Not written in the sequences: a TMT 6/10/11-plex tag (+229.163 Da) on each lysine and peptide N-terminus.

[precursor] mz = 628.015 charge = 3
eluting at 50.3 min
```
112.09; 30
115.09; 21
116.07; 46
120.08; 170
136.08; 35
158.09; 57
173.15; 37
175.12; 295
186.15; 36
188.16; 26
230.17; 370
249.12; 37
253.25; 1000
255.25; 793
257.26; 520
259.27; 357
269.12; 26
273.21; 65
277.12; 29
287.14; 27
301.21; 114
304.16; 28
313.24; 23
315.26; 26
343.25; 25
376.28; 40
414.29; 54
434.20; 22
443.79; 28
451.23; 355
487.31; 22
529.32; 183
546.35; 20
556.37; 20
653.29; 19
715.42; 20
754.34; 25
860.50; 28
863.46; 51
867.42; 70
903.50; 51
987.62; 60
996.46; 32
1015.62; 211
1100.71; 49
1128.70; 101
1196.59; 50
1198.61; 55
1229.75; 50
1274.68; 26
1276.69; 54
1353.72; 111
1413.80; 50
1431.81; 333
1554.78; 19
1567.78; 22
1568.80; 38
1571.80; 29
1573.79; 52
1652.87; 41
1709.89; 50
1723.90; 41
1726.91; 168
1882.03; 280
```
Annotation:
  112.09 R-NH3 immonium
  120.08 F immonium
  158.09 y(1)-NH3
  175.12 y(1)
  230.17 intact tag
  273.21 a(1)
  287.14 y(2)-NH3
  301.21 b(1)
  304.16 y(2)
  414.29 b(2)
  434.20 y(3)-NH3
  443.79 b(4)^2+
  451.23 y(3)
  529.32 b(3)
  653.29 y(5)
  715.42 int. LDKE
  754.34 y(6)
  867.42 y(7)
  987.62 a(5)
  996.46 y(8)
  1015.62 b(5)
  1100.71 a(6)
  1128.70 b(6)
  1229.75 b(7)
  1353.72 y(9)
  1413.80 b(9)-H2O
  1431.81 b(9)
  1882.03 precursor
Rank 1: ALDKELTSDFER, firm, 99%
PTMs: only the fixed ones
Theoretical neutral mass: 1881.0249 Da
Explained intensity: 45%
Cleavages seen: 10 of 11
From protein: Annexin (KIW84_022274, A0A9D4YC37)
Residues: 64-75
Stretches of unproven order: S8-D9

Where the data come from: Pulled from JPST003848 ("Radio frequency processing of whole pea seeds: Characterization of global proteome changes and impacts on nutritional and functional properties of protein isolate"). Derived from Lathyrus oleraceus subsp. oleraceus. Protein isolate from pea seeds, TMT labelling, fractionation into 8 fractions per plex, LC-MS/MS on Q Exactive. Conditions of this sample: material: seed protein isolate. Cleaved with trypsin. Run on Q Exactive.